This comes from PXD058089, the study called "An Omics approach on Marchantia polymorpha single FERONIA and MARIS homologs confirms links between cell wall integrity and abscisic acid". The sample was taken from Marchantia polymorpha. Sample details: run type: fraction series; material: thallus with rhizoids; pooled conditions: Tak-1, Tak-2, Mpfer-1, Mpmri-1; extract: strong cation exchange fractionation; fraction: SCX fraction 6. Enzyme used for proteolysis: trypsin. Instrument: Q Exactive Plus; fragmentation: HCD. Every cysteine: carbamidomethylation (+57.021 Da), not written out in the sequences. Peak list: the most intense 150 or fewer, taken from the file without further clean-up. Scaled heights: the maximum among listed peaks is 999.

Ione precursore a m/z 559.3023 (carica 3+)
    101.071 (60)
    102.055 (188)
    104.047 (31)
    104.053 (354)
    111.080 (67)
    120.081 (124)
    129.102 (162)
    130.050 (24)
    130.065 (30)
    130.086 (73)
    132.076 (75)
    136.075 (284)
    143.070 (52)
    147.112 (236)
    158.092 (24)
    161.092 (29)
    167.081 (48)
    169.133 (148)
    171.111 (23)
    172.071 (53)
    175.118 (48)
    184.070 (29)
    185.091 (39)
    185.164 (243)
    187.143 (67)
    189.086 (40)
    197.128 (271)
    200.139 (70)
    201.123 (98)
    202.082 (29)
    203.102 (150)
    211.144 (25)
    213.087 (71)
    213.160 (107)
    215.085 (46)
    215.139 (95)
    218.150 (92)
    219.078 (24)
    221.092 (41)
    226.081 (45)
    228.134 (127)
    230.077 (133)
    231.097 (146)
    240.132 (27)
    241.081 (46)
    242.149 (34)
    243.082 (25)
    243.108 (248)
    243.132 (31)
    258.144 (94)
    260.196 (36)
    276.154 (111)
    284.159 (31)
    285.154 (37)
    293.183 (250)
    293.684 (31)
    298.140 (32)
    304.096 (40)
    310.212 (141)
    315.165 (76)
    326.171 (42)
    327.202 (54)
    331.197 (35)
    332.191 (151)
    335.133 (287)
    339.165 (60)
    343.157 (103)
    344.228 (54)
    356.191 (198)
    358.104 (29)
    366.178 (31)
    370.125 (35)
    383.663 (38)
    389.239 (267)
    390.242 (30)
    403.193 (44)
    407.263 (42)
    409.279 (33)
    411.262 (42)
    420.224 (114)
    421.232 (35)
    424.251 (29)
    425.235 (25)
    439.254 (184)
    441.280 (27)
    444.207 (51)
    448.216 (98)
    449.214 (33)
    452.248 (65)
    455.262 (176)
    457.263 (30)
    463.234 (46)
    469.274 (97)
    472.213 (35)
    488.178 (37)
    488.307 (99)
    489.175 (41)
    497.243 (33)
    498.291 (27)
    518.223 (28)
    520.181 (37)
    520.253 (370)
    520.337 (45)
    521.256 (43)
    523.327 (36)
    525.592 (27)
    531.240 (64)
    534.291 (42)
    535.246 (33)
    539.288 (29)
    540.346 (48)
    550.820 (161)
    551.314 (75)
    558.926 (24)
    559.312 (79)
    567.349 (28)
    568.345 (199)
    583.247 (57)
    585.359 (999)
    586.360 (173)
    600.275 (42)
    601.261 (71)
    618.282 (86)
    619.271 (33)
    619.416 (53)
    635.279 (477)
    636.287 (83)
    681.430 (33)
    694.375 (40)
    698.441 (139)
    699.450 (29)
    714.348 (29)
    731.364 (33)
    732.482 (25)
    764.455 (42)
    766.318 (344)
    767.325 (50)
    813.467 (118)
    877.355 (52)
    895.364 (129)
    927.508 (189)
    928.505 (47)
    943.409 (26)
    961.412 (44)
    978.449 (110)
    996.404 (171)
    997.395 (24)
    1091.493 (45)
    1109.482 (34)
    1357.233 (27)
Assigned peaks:
mz,ion
147.112,y1 +K
276.154,y2 +E
389.239,y3 +L
488.307,y4 +V
585.359,y5 +P
293.183,y5(2+)
698.441,y6 +I
813.467,y7 +D
927.508,y8 +N
221.092,b2 +YG
335.133,b3 +N
448.216,b4 +L
535.246,b5 +S
978.449,b9
129.102,y1-H2O
130.086,y1-NH3
258.144,y2-H2O
567.349,y5-H2O
518.223,b5-NH3
618.282,b6-H2O
619.271,b6-NH3
731.364,b7-H2O
961.412,b9-NH3
420.224,a4
285.154,GNL internal
310.212,IPV internal
315.165,NLS internal
326.171,DIP internal
343.157,LND internal
425.235,DIPV internal
439.254,PVLE internal
444.207,TLND internal
102.055,imm E
136.075,imm Y
293.684,y5(2+)+i
390.242,y3+i
421.232,a4+i
586.360,y5+i
699.450,y6+i
928.505,y8+i
Rank 1: YGNLSTLNDIPVLEK (near certain, 99%)
Modified residues: none | Chemical formula: C75H122N18O25 | Error: +1.3 ppm | Explained intensity: 38% | Cleavages seen: 12 of 14 | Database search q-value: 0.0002 | Source protein: 50S ribosomal protein L31 (AXG93_167s1390, A0A176WNA1) | Residues the ladder does not order: Y1-G2, T6-L7